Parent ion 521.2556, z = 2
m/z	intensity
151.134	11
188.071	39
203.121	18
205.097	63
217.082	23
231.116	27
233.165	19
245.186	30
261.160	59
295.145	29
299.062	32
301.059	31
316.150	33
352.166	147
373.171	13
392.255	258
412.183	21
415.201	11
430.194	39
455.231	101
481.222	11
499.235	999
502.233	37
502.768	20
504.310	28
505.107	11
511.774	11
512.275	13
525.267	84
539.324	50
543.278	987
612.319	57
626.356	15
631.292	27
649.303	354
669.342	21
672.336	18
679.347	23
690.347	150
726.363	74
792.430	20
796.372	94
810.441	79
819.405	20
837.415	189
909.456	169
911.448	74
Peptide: SEVGGLFFW
Posterior probability: 99%
Monoisotopic mass: 1040.4967 Da
Error: -0.1 ppm
Intensity explained: 66%
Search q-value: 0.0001
Protein's organism: Homo sapiens
Measured neutral mass: 1040.497 Da
Fragment matches: 205.097 -> y1 +W, 352.166 -> y2 +F, 499.235 -> y3 +F, 612.319 -> y4 +L, 669.342 -> y5 +G, 726.363 -> y6 +G, 217.082 -> b2 +SE, 316.150 -> b3 +V, 373.171 -> b4 +G, 430.194 -> b5 +G, 543.278 -> b6 +L, 690.347 -> b7 +F, 837.415 -> b8 +F, 481.222 -> y3-H2O, 412.183 -> b5-H2O, 525.267 -> b6-H2O, 672.336 -> b7-H2O, 819.405 -> b8-H2O, 233.165 -> internal LF-CO, 261.160 -> internal LF, 295.145 -> internal FF
Further peaks fit a co-eluting peptide: VMPSSFFLL [z=2] - 231.116 -> b2, 245.186 -> y2, 392.255 -> y3, 415.201 -> b4, 502.233 -> b5, 539.324 -> y4, 626.356 -> y5, 649.303 -> b6, 796.372 -> b7, 810.441 -> y7, 909.456 -> b8

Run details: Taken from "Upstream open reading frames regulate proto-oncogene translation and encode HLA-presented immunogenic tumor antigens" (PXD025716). Derived from Homo sapiens. Sample conditions: material: CD34-enriched hematopoietic progenitor cells from mobilized blood; clinical group: benign (no hematological malignancy); extract: HLA class I peptides (W6/32 immunoaffinity); method: nano-LC-MS/MS, Orbitrap Fusion Lumos, CID, positive. Prep note: protease digestion skipped. Precursors were fragmented using CID.